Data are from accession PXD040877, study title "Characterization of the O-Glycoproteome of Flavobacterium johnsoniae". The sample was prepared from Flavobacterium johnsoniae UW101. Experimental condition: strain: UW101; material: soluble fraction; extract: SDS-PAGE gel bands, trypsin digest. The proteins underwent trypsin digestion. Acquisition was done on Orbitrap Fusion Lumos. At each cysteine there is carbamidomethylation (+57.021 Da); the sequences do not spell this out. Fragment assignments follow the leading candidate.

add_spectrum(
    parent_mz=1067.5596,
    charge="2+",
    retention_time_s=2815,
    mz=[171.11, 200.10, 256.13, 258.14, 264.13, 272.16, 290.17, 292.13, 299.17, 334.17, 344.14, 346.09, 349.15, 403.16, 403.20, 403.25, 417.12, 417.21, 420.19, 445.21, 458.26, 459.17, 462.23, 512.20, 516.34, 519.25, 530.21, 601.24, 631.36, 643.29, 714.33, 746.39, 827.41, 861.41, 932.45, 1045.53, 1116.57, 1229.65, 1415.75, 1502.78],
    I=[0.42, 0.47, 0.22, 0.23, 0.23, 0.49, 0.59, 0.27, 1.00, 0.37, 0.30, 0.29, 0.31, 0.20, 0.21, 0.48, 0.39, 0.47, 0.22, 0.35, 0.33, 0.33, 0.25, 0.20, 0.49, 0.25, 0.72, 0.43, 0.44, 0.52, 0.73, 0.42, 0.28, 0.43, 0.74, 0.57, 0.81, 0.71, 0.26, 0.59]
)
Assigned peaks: 299.17 -> b3, 1116.57 -> y10, 932.45 -> y8, 1229.65 -> y11, 290.17 -> y2, 1502.78 -> y14, 1045.53 -> y9, 272.16 -> y2-18, 516.34 -> y4, 403.25 -> y3, 200.10 -> AQ internal, 631.36 -> y5, 861.41 -> y7, 171.11 -> b2, 746.39 -> y6, 417.12 -> ADDD internal, 334.17 -> YGI internal, 445.21 -> b4-17, 459.17 -> DDDL internal, 349.15 -> QYG internal, 344.14 -> DDL internal, 346.09 -> DDD internal, 292.13 -> QY internal, 1415.75 -> y13, 519.25 -> b5, 462.23 -> b4, 258.14 -> GIS internal, 264.13 -> QY-28 internal, 420.19 -> AQYG internal
Call: VAQYGISSVIALADDDLIE(+14.02)K (90%)
Modifications: methylation on E19; Elemental formula: C95H156N22O33; Precursor mass error: -7.4 ppm; Explained intensity: 75%; Species: Flavobacterium johnsoniae; Measured neutral mass: 2133.105 Da; Residues whose order the peaks leave open: V1-A2, S8-V9, E19-K20